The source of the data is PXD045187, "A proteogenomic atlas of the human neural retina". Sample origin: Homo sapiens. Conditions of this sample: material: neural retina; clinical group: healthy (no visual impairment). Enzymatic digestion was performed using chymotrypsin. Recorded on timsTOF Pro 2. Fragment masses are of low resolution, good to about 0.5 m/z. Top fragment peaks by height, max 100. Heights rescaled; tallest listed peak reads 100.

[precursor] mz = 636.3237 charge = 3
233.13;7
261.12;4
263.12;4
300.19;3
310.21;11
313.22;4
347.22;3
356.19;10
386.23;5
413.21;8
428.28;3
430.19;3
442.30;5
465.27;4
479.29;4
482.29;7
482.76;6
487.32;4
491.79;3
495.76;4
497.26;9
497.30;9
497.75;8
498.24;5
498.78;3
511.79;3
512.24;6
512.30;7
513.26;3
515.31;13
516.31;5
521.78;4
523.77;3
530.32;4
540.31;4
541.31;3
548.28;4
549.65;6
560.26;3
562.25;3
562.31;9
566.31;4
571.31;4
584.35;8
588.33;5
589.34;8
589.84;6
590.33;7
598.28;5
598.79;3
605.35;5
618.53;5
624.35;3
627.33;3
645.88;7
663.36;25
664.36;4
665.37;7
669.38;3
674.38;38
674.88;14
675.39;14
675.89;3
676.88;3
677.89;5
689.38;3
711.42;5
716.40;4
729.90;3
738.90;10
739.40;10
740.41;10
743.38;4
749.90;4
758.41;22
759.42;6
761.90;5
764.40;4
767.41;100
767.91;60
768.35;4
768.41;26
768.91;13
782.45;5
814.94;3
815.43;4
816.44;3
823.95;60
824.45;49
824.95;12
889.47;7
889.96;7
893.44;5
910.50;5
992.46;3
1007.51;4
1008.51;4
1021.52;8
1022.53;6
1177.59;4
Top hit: EMLGEGLGVKETPQQKY
Certainty: 0.99
Modifications: none | Formula: C83H135N21O28S | Calculated mass: 1905.9506 Da | Error: -0.7 ppm | Explained intensity: 37% | From protein: Dynactin subunit 2 (DCTN2, Q13561) | Species: Homo sapiens | Order not fixed by the main ion series: E1-M2, G6-L7, G8-V9, K16-Y17
Peak assignments:
ion	m/z
a2	233.13
b2	261.12
y2	310.21
b3-H2O	356.19
b5	560.26
y4	566.31
y10 2+ or a6	589.34
y5	663.36
y5 isotope	664.36
y12 2+	674.38
y13 2+	738.90
y14-H2O 2+	758.41
y6	764.40
y14 2+	767.41
y15 2+	823.95
y7	893.44
y8	1021.52
y8 isotope	1022.53
y10	1177.59